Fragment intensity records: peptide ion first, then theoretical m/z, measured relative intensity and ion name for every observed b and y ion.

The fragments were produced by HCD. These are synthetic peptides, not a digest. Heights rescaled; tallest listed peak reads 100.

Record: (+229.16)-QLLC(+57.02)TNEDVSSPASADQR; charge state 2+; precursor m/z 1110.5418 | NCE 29
175.119 [7%] (y(1))
303.178 [100%] (y(2))
358.229 [29%] (b(1))
418.204 [3%] (y(3))
471.313 [29%] (b(2))
489.242 [3%] (y(4))
576.274 [4%] (y(5))
584.397 [29%] (b(3))
647.311 [1%] (y(6))
744.363 [16%] (y(7))
831.396 [8%] (y(8))
845.475 [7%] (b(5))
918.428 [14%] (y(9))
959.518 [6%] (b(6))
1017.496 [38%] (y(10))
1088.561 [15%] (b(7))
1132.523 [10%] (y(11))
1203.588 [39%] (b(8))
1261.566 [4%] (y(12))
1302.656 [16%] (b(9))
1375.608 [9%] (y(13))
1389.688 [12%] (b(10))
1476.720 [24%] (b(11))
1636.687 [23%] (y(15))
1644.810 [4%] (b(13))
1731.842 [3%] (b(14))
1749.771 [14%] (y(16))
1802.879 [2%] (b(15))
1862.855 [13%] (y(17))
1917.906 [28%] (b(16))

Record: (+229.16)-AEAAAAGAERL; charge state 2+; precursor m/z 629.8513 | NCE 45
132.102 [9%] (y(1))
288.203 [64%] (y(2))
301.207 [76%] (b(1))
417.246 [4%] (y(3))
430.250 [85%] (b(2))
488.283 [3%] (y(4))
501.287 [67%] (b(3))
545.304 [8%] (y(5))
564.304 [6%] (b(10)++)
572.324 [100%] (b(4))
616.341 [8%] (y(6))
643.361 [93%] (b(5))
687.378 [7%] (y(7))
714.398 [29%] (b(6))
758.416 [9%] (y(8))
771.420 [51%] (b(7))
829.453 [18%] (y(9))
842.457 [14%] (b(8))
958.495 [8%] (y(10))

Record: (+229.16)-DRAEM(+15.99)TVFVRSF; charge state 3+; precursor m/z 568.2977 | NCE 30
166.086 [35%] (y(1))
251.153 [25%] (b(2)++)
253.118 [41%] (y(2))
286.671 [8%] (b(3)++)
328.182 [6%] (y(5)++)
345.197 [21%] (b(1))
351.193 [87%] (b(4)++)
409.219 [11%] (y(3))
424.710 [18%] (b(5)++)
475.234 [26%] (b(6)++)
508.288 [33%] (y(4))
524.768 [42%] (b(7)++)
598.303 [72%] (b(8)++)
647.837 [39%] (b(9)++)
655.356 [100%] (y(5))
679.848 [9%] (y(11)++)
754.425 [61%] (y(6))
855.472 [24%] (y(7))
1002.508 [6%] (y(8))

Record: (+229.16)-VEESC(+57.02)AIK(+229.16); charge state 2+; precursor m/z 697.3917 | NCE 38
329.239 [51%] (b(1))
376.276 [100%] (y(1))
458.281 [44%] (b(2))
489.360 [31%] (y(2))
560.397 [25%] (y(3))
587.324 [37%] (b(3))
674.356 [18%] (b(4))
720.428 [16%] (y(4))
807.460 [28%] (y(5))
834.386 [29%] (b(5))
905.424 [44%] (b(6))
936.502 [16%] (y(6))
1018.508 [23%] (b(7))
1065.545 [25%] (y(7))

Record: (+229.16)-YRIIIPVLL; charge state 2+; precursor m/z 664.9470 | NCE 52
132.102 [12%] (y(1))
245.186 [17%] (y(2))
388.255 [67%] (b(4)++)
393.234 [63%] (b(1))
444.797 [12%] (b(5)++)
493.323 [17%] (b(6)++)
549.335 [100%] (b(2))
662.419 [42%] (b(3))
775.503 [46%] (b(4))
888.587 [12%] (b(5))

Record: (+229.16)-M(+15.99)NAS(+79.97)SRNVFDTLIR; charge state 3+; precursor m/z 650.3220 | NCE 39
175.119 [100%] (y(1))
288.203 [6%] (y(2))
377.206 [3%] (b(1))
401.287 [5%] (y(3))
491.249 [4%] (b(2))
502.335 [100%] (y(4))
562.286 [3%] (b(3))
567.325 [21%] (y(9)++)
610.841 [36%] (y(10)++)
617.362 [35%] (y(5))
764.430 [22%] (y(6))
863.499 [7%] (y(7))
977.541 [9%] (y(8))

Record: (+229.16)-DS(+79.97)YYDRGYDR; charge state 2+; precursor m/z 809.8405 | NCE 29
175.119 [100%] (y(1))
290.146 [1%] (y(2))
333.670 [2%] (y(5)++)
345.197 [72%] (b(1))
510.231 [11%] (y(4))
512.195 [3%] (b(2))
637.746 [7%] (y(9)++)
666.332 [19%] (y(5))
722.785 [11%] (b(9)++)
953.349 [11%] (b(5))
1274.484 [10%] (y(9))
1444.562 [9%] (b(9))

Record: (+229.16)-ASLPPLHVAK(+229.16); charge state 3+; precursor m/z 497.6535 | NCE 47
301.207 [12%] (b(1))
342.224 [2%] (y(4)++)
376.276 [25%] (y(1))
388.239 [49%] (b(2))
447.313 [43%] (y(2))
501.323 [100%] (b(3))
546.381 [19%] (y(3))
598.376 [10%] (b(4))
683.440 [3%] (y(4))
695.429 [1%] (b(5))
808.513 [5%] (b(6))

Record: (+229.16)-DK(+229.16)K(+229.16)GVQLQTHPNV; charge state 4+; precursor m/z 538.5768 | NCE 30
118.086 [3%] (y(1))
232.129 [14%] (y(2))
329.182 [100%] (y(3))
345.197 [3%] (b(1))
405.939 [4%] (b(5)+++)
448.625 [8%] (b(6)+++)
486.320 [9%] (b(7)+++)
529.006 [39%] (b(8)+++)
562.689 [76%] (b(9)+++)
603.037 [9%] (y(12)+++)
608.375 [99%] (b(10)+++)
672.434 [4%] (b(6)++)
678.740 [1%] (b(12)+++)
728.976 [4%] (b(7)++)
793.006 [16%] (b(8)++)
843.529 [32%] (b(9)++)

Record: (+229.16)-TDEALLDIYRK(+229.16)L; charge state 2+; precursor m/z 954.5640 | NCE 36
331.218 [19%] (b(1))
446.245 [69%] (b(2))
489.360 [15%] (y(2))
575.287 [33%] (b(3))
645.461 [7%] (y(3))
646.325 [33%] (b(4))
667.424 [14%] (y(9)++)
710.388 [17%] (b(10)++)
731.945 [34%] (y(10)++)
759.409 [30%] (b(5))
789.459 [3%] (y(11)++)
808.524 [17%] (y(4))
872.493 [13%] (b(6))
889.017 [14%] (b(11)++)
921.608 [100%] (y(5))
987.520 [75%] (b(7))
1036.635 [21%] (y(6))
1100.604 [9%] (b(8))
1149.719 [13%] (y(7))
1262.803 [14%] (y(8))
1333.840 [21%] (y(9))
1419.768 [4%] (b(10))
1462.883 [25%] (y(10))
1577.910 [10%] (y(11))